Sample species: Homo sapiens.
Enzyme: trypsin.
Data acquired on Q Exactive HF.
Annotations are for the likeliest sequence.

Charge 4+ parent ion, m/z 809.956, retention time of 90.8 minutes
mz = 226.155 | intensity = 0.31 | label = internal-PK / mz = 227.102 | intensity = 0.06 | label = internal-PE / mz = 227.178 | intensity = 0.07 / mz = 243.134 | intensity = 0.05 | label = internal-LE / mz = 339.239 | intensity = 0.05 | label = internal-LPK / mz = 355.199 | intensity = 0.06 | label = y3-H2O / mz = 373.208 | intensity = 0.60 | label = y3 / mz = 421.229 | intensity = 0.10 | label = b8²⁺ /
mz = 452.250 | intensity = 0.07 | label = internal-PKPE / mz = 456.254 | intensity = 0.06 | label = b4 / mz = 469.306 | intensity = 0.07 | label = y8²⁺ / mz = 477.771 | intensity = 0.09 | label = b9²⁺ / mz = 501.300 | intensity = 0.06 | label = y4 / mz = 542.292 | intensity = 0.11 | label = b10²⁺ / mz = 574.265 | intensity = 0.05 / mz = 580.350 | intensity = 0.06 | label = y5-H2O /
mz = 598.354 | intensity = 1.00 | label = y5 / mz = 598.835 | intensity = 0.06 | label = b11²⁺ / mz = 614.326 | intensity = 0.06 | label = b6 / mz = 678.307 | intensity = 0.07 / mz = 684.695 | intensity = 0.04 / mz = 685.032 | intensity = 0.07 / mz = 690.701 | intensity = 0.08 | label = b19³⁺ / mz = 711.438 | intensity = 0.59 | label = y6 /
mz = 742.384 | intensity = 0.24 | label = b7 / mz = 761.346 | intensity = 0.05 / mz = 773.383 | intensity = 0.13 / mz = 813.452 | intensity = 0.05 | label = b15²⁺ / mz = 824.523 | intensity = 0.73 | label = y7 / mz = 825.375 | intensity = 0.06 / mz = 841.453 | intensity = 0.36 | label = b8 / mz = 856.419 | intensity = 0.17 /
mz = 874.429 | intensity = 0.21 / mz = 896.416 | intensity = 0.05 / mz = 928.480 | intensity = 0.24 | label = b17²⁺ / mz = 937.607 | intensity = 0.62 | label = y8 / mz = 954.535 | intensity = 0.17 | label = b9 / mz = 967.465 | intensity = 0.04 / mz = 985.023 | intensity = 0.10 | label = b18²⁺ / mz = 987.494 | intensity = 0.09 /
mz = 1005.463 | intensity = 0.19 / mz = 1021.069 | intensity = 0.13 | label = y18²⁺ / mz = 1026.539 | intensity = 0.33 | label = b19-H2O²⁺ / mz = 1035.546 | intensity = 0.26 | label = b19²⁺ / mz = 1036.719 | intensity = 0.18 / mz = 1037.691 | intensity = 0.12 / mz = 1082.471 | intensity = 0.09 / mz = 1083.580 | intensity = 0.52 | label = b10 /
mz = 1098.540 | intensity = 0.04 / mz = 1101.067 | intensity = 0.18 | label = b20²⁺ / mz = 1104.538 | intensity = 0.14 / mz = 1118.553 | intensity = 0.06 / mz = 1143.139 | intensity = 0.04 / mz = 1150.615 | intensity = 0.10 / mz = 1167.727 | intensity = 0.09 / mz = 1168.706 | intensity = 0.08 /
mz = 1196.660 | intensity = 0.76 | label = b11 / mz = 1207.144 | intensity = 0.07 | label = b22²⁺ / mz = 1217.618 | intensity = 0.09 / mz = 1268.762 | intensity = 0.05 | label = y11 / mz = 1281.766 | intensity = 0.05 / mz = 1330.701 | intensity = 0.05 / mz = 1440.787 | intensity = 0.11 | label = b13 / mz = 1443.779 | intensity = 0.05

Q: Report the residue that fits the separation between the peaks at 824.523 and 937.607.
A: The spacing of 113.084 matches leucine or isoleucine (L/I), whose residue mass is 113.084.

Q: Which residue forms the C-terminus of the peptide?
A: That is lysine (K).

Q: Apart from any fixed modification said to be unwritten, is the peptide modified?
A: None.

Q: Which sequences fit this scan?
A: RVAEGTQVLELPFKGDDITMVLILPKPEK, probability 99%